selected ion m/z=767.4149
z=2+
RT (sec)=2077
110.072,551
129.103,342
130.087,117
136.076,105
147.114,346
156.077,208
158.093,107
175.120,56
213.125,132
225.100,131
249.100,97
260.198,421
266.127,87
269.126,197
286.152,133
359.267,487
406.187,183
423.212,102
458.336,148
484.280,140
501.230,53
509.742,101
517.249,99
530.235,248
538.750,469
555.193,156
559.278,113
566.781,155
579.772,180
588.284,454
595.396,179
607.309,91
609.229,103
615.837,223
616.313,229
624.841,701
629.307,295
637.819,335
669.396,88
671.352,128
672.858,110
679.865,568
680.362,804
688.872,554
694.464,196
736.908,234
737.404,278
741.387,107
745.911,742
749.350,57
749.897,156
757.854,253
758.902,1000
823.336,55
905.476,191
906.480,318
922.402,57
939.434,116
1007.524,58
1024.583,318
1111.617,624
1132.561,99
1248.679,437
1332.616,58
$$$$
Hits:
1. R[+0.9840]QHSSQDVHVVLK: 95%
Molecular formula: C65H108N22O21 | Monoisotopic mass: 1532.8059 Da | Error: +6.1 ppm | Backbone bonds with an ion: 10 of 12 | Precursor neutral mass: 1532.815 Da
Explained peaks: 110.072 immonium H; 129.103 y1-H2O; 130.087 y1-NH3; 147.114 y1; 225.100 internal HS; 260.198 y2; 266.127 internal QH; 269.126 b2-NH3; 286.152 b2; 359.267 y3; 406.187 b3-NH3; 423.212 b3; 458.336 y4; 530.235 b9-NH3(2+); 538.750 b9(2+); 579.772 b10-NH3(2+); 588.284 b10(2+); 595.396 y5; 615.837 y11-H2O(2+); 624.841 y11(2+); 629.307 b11-NH3(2+); 637.819 b11(2+); 679.865 y12-H2O(2+); 680.362 y12-NH3(2+); 688.872 y12(2+); 694.464 y6; 758.902 parent-NH3(2+); 823.336 b7-NH3; 922.402 b8-NH3; 939.434 b8; 1024.583 y9; 1111.617 y10; 1248.679 y11

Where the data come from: The sample comes from Homo sapiens. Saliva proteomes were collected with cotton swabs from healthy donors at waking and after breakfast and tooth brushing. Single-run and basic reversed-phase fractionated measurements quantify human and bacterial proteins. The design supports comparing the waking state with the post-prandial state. Sample conditions: material: saliva; clinical group: healthy. Enzyme used for proteolysis: trypsin. Note that fragmentation was by HCD.